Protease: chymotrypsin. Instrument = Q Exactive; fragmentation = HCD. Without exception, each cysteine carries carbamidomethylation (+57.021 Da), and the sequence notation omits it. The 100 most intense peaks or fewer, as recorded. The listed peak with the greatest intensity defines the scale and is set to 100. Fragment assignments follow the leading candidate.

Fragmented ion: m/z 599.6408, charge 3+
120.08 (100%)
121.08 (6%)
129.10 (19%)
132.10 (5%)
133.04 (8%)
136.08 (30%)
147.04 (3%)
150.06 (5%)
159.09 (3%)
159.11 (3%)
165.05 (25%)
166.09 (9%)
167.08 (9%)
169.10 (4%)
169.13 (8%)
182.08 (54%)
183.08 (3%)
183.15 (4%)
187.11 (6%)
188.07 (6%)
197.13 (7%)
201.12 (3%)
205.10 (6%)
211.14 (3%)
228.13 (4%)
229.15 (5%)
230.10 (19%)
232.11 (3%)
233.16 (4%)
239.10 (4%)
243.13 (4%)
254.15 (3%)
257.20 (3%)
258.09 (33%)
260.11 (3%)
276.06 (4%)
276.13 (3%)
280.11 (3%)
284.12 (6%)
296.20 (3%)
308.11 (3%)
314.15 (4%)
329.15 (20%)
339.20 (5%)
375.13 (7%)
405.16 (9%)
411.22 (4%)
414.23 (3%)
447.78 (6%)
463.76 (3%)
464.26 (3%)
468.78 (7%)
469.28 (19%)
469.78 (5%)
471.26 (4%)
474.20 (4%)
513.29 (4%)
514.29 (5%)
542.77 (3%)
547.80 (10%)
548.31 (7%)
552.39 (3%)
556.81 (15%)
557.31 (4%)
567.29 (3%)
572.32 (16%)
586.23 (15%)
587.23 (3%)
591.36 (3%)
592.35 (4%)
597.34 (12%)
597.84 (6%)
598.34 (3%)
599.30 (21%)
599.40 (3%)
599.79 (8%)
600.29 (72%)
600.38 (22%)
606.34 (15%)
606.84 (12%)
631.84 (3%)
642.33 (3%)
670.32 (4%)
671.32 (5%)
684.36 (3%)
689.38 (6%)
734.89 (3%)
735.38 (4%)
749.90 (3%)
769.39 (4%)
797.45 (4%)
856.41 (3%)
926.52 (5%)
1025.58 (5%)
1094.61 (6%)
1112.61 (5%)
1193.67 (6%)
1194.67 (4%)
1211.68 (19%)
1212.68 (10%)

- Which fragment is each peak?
  y1 182.08
y2 329.15
y4 586.23
b2 257.20
b2 2+ 129.10
b5 552.39
b7 2+ 414.23
b8 926.52
b8 2+ 463.76
b9 1025.58
b9 2+ 513.29
b10 1112.61
b10 2+ 556.81
b11 1211.68
b11 2+ 606.34
b13 2+ 734.89
b10-H2O 1094.61
b10-H2O 2+ 547.80
b11-H2O 1193.67
b11-H2O 2+ 597.34
int. VS-CO 159.11
int. VS-H2O 169.10
int. PV-CO 169.13
int. VS 187.11
int. PV 197.13
int. PC-CO 230.10
int. CV-CO 232.11
int. PC 258.09
int. CV 260.11
int. DC 276.06
int. CF-CO 280.11
int. PVV 296.20
int. CF 308.11
int. VDC 375.13
int. PCF 405.16
int. PVVD 411.22
int. VVDC 474.20
immonium F 120.08
immonium C(cam) 133.04
immonium Y 136.08
immonium F 13C 121.08
y1 13C 183.08
b8 2+ 13C 464.26
b10 2+ 13C 557.31
y4 13C 587.23
b11-H2O 2+ 13C 597.84
b11-H2O 2+ 13C2 598.34
b11 2+ 13C 606.84
b13 2+ 13C 735.38
b11-H2O 13C 1194.67
b11 13C 1212.68

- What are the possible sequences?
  {"KKPVVDCVVSVPCFY": 0.99}

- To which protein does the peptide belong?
  Heat shock 70 kDa protein 4 (HSPA4, P34932), residues 134 to 148.

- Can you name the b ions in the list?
  b2, b5, b7, b8, b9, b10, b11 and b13.